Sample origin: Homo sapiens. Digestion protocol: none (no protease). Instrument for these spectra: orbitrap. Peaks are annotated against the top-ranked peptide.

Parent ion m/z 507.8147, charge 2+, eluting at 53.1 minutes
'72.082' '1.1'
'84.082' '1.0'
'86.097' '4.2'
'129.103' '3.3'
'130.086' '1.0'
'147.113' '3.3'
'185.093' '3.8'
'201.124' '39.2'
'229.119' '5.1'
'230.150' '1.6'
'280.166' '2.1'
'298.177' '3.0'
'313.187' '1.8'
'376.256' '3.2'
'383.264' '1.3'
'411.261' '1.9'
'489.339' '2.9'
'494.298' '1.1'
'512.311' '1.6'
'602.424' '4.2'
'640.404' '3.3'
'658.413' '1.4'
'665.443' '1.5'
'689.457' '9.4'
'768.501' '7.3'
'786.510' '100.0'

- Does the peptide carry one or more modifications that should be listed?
  No, none.

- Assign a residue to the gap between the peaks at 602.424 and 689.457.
  Spacing 87.033 -> serine (S), residue mass 87.032.

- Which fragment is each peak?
  Imm-K-NH3: 84.082
Imm-L/I: 86.097
y1-H2O: 129.103
y1-NH3: 130.086
y1: 147.113
int(PS): 185.093
a2: 201.124
b2: 229.119
int(TK): 230.150
a3: 298.177
y3: 376.256
int(IPSI): 411.261
y4: 489.339
int(PSIIT): 512.311
y5: 602.424
int(PSIITK): 640.404
y6: 689.457
y7-H2O: 768.501
y7: 786.510

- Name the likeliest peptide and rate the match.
  DIPSIITKK, 0.99

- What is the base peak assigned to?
  The peak at m/z 786.510 is assigned to y7, which represents the last 7 residues (PSIITKK), charge 1+.

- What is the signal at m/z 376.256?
  Assignment for m/z 376.256: y3, i.e. the last 3 residues (TKK), charge 1+.

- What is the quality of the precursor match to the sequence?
  Taking 507.8133 as the calculated m/z, the error equals +2.7 ppm.